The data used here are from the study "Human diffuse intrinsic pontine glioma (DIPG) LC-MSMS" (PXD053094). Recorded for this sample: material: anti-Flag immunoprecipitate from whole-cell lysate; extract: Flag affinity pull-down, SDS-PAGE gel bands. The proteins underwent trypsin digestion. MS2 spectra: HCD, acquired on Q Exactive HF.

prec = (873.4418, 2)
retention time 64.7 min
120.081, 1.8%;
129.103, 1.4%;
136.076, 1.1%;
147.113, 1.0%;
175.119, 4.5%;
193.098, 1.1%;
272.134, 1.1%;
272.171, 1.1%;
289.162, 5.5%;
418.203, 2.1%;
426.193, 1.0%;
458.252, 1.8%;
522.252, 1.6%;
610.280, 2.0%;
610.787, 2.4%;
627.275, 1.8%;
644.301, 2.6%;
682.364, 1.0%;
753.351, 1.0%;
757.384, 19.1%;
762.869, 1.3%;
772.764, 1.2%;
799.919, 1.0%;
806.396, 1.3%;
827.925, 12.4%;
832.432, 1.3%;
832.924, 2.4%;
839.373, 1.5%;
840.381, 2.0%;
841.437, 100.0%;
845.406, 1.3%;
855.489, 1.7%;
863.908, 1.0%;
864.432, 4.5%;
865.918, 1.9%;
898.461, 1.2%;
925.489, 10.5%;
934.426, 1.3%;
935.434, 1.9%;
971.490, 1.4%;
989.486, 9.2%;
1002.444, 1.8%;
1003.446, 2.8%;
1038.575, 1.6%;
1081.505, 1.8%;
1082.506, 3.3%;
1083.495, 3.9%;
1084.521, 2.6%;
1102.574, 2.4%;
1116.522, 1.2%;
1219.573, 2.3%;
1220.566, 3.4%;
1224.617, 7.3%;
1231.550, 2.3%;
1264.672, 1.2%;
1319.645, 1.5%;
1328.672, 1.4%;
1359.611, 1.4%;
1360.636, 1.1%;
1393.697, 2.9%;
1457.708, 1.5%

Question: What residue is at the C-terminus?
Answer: Arginine, R.

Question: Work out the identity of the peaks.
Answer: {"y1 +R": 175.119, "y2 +N": 289.162, "y3 +E": 418.203, "y5 +PE": 644.301, "y6 +L": 757.384, "y8 +VD": 971.490, "y11 +PGV": 1224.617, "y14^2 +AFR": 799.919, "b4": 522.252, "b9": 989.486, "b10 +L": 1102.574, "b12 +PE": 1328.672, "b13 +E": 1457.708, "y2-NH3": 272.134, "y5-NH3": 627.275, "y12-NH3^2": 682.364, "b4-CH4SO": 458.252, "b9-CH4SO": 925.489, "b10-CH4SO": 1038.575, "b12-CH4SO": 1264.672, "precursor-CH4SO^2": 841.437, "precursor-H2O^2": 864.432, "imm F": 120.081}

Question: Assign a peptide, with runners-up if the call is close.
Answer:
- M(ox)AFRPGVVDLPEENR	0.99